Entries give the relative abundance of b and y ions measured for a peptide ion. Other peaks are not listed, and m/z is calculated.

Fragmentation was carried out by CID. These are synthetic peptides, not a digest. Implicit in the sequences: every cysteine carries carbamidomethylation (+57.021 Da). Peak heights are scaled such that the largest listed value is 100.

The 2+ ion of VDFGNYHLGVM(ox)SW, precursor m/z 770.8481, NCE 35
292.129 = 14 [y_2]
362.171 = 1 [b_3]
419.193 = 3 [b_4]
439.165 = 12 [y_3]
504.734 = 1 [y_8++]
533.235 = 6 [b_5]
538.233 = 5 [y_4]
561.755 = 4 [y_9++]
590.266 = 2 [y_10++]
595.254 = 7 [y_5]
625.287 = 9 [b_11++]
663.800 = 100 [y_11++]
668.803 = 27 [b_12++]
696.299 = 8 [b_6]
708.339 = 13 [y_6]
721.314 = 9 [y_12++]
833.358 = 13 [b_7]
845.397 = 15 [y_7]
946.442 = 14 [b_8]
1003.463 = 11 [b_9]
1008.461 = 15 [y_8]
1102.532 = 29 [b_10]
1122.504 = 12 [y_9]
1179.525 = 19 [y_10]
1249.567 = 38 [b_11]
1326.594 = 6 [y_11]
1336.599 = 8 [b_12]
1441.620 = 1 [y_12]

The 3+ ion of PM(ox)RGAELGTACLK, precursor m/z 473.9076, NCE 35
147.113 = 3 [y_1]
201.102 = 3 [b_3++]
229.613 = 2 [b_4++]
245.095 = 4 [b_2]
246.136 = 2 [y_4++]
260.197 = 3 [y_2]
265.131 = 8 [b_5++]
296.660 = 5 [y_5++]
325.171 = 4 [y_6++]
329.652 = 43 [b_6++]
381.713 = 5 [y_7++]
386.195 = 49 [b_7++]
401.197 = 5 [b_3]
414.705 = 20 [b_8++]
420.228 = 9 [y_3]
446.234 = 4 [y_8++]
458.218 = 4 [b_4]
465.229 = 6 [b_9++]
491.265 = 27 [y_4]
500.748 = 2 [b_10++]
529.255 = 8 [b_5]
580.763 = 5 [b_11++]
588.314 = 31 [y_11++]
592.312 = 26 [y_5]
637.305 = 7 [b_12++]
649.334 = 100 [y_6]
658.298 = 29 [b_6]
661.831 = 10 [y_12++]
762.418 = 15 [y_7]
771.382 = 8 [b_7]
828.403 = 3 [b_8]
891.460 = 2 [y_8]

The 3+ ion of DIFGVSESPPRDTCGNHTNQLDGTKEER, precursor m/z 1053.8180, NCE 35
304.162 = 5 [y_2]
331.677 = 1 [y_5++]
376.187 = 1 [b_3]
417.701 = 1 [y_7++]
433.208 = 13 [b_4]
532.277 = 5 [b_5]
561.299 = 4 [y_4]
595.294 = 1 [y_10++]
619.309 = 2 [b_6]
645.818 = 4 [y_11++]
650.812 = 1 [b_12++]
662.347 = 3 [y_5]
701.336 = 3 [b_13++]
714.347 = 9 [y_12++]
719.368 = 100 [y_6]
748.351 = 2 [b_7]
771.369 = 3 [y_13++]
799.880 = 6 [y_14++]
809.862 = 2 [b_15++]
834.395 = 18 [y_7]
835.383 = 11 [b_8]
866.883 = 2 [b_16++]
879.895 = 5 [y_15++]
930.419 = 30 [y_16++]
932.436 = 2 [b_9]
935.413 = 9 [b_17++]
947.479 = 18 [y_8]
985.937 = 16 [b_18++]
987.932 = 3 [y_17++]
1029.489 = 5 [b_10]
1042.958 = 14 [b_19++]
1075.538 = 7 [y_9]
1106.987 = 20 [b_20++]
1114.509 = 7 [y_19++]
1163.530 = 51 [b_21++]
1185.590 = 5 [b_11]
1189.581 = 22 [y_10]
1206.552 = 35 [y_21++]
1221.043 = 81 [b_22++]
1249.554 = 3 [b_23++]
1271.073 = 7 [y_22++]
1290.628 = 20 [y_11]
1300.078 = 2 [b_24++]
1300.617 = 28 [b_12]
1314.589 = 52 [y_23++]
1364.125 = 12 [y_24++]
1392.634 = 18 [y_25++]
1401.664 = 4 [b_13]
1427.687 = 2 [y_12]
1428.646 = 14 [b_26++]
1466.168 = 6 [y_26++]
1493.168 = 11 [b_27++]
1522.710 = 1 [y_27++]
1561.695 = 2 [b_14]
1618.717 = 3 [b_15]
1732.760 = 5 [b_16]
1869.818 = 1 [b_17]

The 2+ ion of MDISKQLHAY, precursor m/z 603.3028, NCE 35
182.081 = 7 [y_1]
247.075 = 26 [b_2]
253.118 = 13 [y_2]
316.164 = 1 [y_5++]
360.159 = 14 [b_3]
380.211 = 3 [y_6++]
390.177 = 27 [y_3]
408.718 = 1 [b_7++]
423.727 = 4 [y_7++]
447.191 = 15 [b_4]
477.247 = 81 [b_8++]
480.269 = 89 [y_8++]
503.261 = 14 [y_4]
512.766 = 100 [b_9++]
537.783 = 21 [y_9++]
575.286 = 17 [b_5]
631.320 = 14 [y_5]
703.344 = 8 [b_6]
759.415 = 23 [y_6]
816.428 = 27 [b_7]
846.447 = 51 [y_7]
953.487 = 22 [b_8]
959.531 = 12 [y_8]
1024.524 = 4 [b_9]
1074.558 = 6 [y_9]

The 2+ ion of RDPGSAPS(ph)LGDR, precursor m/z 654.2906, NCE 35
272.135 = 100 [b_2]
290.146 = 2 [y_2]
341.169 = 2 [b_7++]
347.167 = 10 [y_3]
362.655 = 2 [y_6++]
398.173 = 1 [y_7++]
426.210 = 4 [b_4]
441.689 = 2 [y_8++]
460.251 = 30 [y_4]
470.200 = 1 [y_9++]
509.721 = 4 [b_10++]
513.242 = 6 [b_5]
518.727 = 8 [y_10++]
567.235 = 8 [b_11++]
576.240 = 10 [y_11++]
584.279 = 53 [b_6]
627.250 = 17 [y_5]
681.331 = 2 [b_7]
724.303 = 22 [y_6]
795.340 = 4 [y_7]
848.330 = 1 [b_8]
882.372 = 1 [y_8]
939.393 = 22 [y_9]
961.414 = 3 [b_9]
1018.435 = 7 [b_10]
1036.446 = 87 [y_10]
1133.462 = 17 [b_11]
1151.473 = 2 [y_11]

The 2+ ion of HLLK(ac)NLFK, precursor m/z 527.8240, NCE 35
251.150 = 43 [b_2]
267.674 = 2 [b_4++]
294.181 = 8 [y_2]
324.695 = 3 [b_5++]
346.211 = 9 [y_5++]
364.234 = 5 [b_3]
381.237 = 8 [b_6++]
407.265 = 2 [y_3]
454.771 = 2 [b_7++]
459.295 = 5 [y_7++]
521.308 = 8 [y_4]
534.340 = 2 [b_4]
648.383 = 9 [b_5]
691.414 = 17 [y_5]
761.467 = 17 [b_6]
804.498 = 100 [y_6]
908.535 = 16 [b_7]
917.582 = 28 [y_7]

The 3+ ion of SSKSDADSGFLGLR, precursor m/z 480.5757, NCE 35
173.116 = 7 [y_3++]
175.071 = 5 [b_2]
195.603 = 2 [b_4++]
229.658 = 7 [y_4++]
253.116 = 1 [b_5++]
288.203 = 8 [y_2]
303.166 = 14 [b_3]
331.703 = 5 [y_6++]
345.224 = 100 [y_3]
346.148 = 27 [b_7++]
375.219 = 13 [y_7++]
389.664 = 12 [b_8++]
390.198 = 9 [b_4]
418.175 = 11 [b_9++]
432.732 = 6 [y_8++]
458.309 = 70 [y_4]
468.251 = 6 [y_9++]
491.709 = 22 [b_10++]
505.225 = 4 [b_5]
525.764 = 9 [y_10++]
548.251 = 59 [b_11++]
576.262 = 10 [b_6]
605.377 = 18 [y_5]
633.328 = 5 [y_12++]
662.398 = 13 [y_6]
676.844 = 3 [y_13++]
691.289 = 8 [b_7]
749.430 = 5 [y_7]
778.321 = 3 [b_8]
835.343 = 9 [b_9]
982.411 = 5 [b_10]

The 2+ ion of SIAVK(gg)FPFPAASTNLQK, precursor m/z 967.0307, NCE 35
371.229 = 4 [b_4]
388.255 = 1 [y_3]
502.298 = 2 [y_4]
586.827 = 1 [b_10++]
603.346 = 3 [y_5]
613.367 = 10 [b_5]
660.851 = 1 [y_12++]
690.378 = 7 [y_6]
716.385 = 1 [b_13++]
760.435 = 30 [b_6]
761.415 = 8 [y_7]
773.407 = 1 [b_14++]
781.920 = 15 [y_13++]
829.949 = 6 [b_15++]
831.454 = 13 [y_14++]
832.452 = 3 [y_8]
857.488 = 2 [b_7]
866.973 = 15 [y_15++]
893.978 = 3 [b_16++]
929.505 = 27 [y_9]
1004.556 = 11 [b_8]
1076.573 = 4 [y_10]
1172.646 = 3 [b_10]
1173.626 = 100 [y_11]
1243.683 = 4 [b_11]
1320.695 = 54 [y_12]
1330.715 = 2 [b_12]
1545.806 = 1 [b_14]
1562.833 = 7 [y_13]
1658.890 = 2 [b_15]

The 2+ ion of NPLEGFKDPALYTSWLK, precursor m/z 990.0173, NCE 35
325.187 = 4 [b_3]
446.276 = 5 [y_3]
454.230 = 11 [b_4]
511.251 = 5 [b_5]
533.308 = 8 [y_4]
535.269 = 1 [b_10++]
539.800 = 1 [y_9++]
591.811 = 1 [b_11++]
597.314 = 1 [y_10++]
634.356 = 14 [y_5]
658.320 = 17 [b_6]
661.361 = 2 [y_11++]
673.343 = 8 [b_12++]
723.867 = 3 [b_13++]
763.406 = 5 [y_13++]
767.383 = 2 [b_14++]
786.414 = 8 [b_7]
797.419 = 18 [y_6]
827.927 = 19 [y_14++]
860.422 = 7 [b_15++]
884.469 = 42 [y_15++]
901.441 = 63 [b_8]
910.503 = 7 [y_7]
916.965 = 8 [b_16++]
932.996 = 30 [y_16++]
981.540 = 52 [y_8]
1069.531 = 6 [b_10]
1078.593 = 100 [y_9]
1182.615 = 13 [b_11]
1193.620 = 46 [y_10]
1321.715 = 23 [y_11]
1345.679 = 10 [b_12]
1446.726 = 7 [b_13]
1468.783 = 6 [y_12]
1525.805 = 29 [y_13]
1533.758 = 5 [b_14]
1654.848 = 10 [y_14]
1719.838 = 3 [b_15]
1767.932 = 1 [y_15]

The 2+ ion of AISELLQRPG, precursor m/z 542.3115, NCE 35
173.092 = 27 [y_2]
185.128 = 6 [b_2]
272.160 = 5 [b_3]
285.672 = 2 [y_5++]
329.193 = 33 [y_3]
342.214 = 4 [y_6++]
401.203 = 9 [b_4]
406.735 = 4 [y_7++]
450.251 = 17 [y_8++]
456.269 = 69 [b_8++]
457.252 = 41 [y_4]
504.795 = 100 [b_9++]
506.793 = 19 [y_9++]
514.287 = 55 [b_5]
570.336 = 21 [y_5]
627.371 = 20 [b_6]
683.420 = 8 [y_6]
755.430 = 20 [b_7]
812.462 = 4 [y_7]
899.495 = 14 [y_8]
911.531 = 95 [b_8]

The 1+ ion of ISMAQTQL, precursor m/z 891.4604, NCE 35
332.164 = 1 [b_3]
361.208 = 7 [y_3]
403.201 = 5 [b_4]
489.267 = 11 [y_4]
531.260 = 38 [b_5]
560.304 = 23 [y_5]
632.307 = 35 [b_6]
691.344 = 19 [y_6]
760.366 = 100 [b_7]
778.376 = 9 [y_7]

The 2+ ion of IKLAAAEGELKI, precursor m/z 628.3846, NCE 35
242.186 = 33 [b_2]
260.197 = 7 [y_2]
284.694 = 7 [b_6++]
355.270 = 13 [b_3]
373.281 = 13 [y_3]
426.307 = 13 [b_4]
497.345 = 27 [b_5]
559.345 = 13 [y_5]
562.837 = 93 [b_11++]
568.382 = 20 [b_6]
571.843 = 60 [y_11++]
688.388 = 13 [y_6]
697.424 = 20 [b_7]
759.425 = 27 [y_7]
830.462 = 33 [y_8]
883.488 = 33 [b_9]
901.499 = 53 [y_9]
996.572 = 67 [b_10]
1014.583 = 100 [y_10]

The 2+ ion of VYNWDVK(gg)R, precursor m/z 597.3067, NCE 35
175.119 = 4 [y_1]
263.139 = 25 [b_2]
377.182 = 24 [b_3]
409.219 = 6 [y_5++]
417.257 = 30 [y_2]
466.241 = 69 [y_6++]
516.325 = 35 [y_3]
547.773 = 39 [y_7++]
563.261 = 11 [b_4]
631.352 = 83 [y_4]
678.288 = 16 [b_5]
777.357 = 7 [b_6]
817.432 = 69 [y_5]
931.474 = 100 [y_6]
1019.495 = 12 [b_7]
1094.538 = 3 [y_7]

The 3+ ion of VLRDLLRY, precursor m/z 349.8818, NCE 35
182.081 = 2 [y_1]
185.134 = 11 [b_3++]
213.160 = 5 [b_2]
226.137 = 2 [y_3++]
242.648 = 8 [b_4++]
282.679 = 1 [y_4++]
299.190 = 4 [b_5++]
338.182 = 9 [y_2]
369.261 = 2 [b_3]
418.243 = 64 [y_6++]
433.782 = 7 [b_7++]
451.266 = 21 [y_3]
474.785 = 100 [y_7++]
484.288 = 4 [b_4]
564.350 = 3 [y_4]
597.372 = 3 [b_5]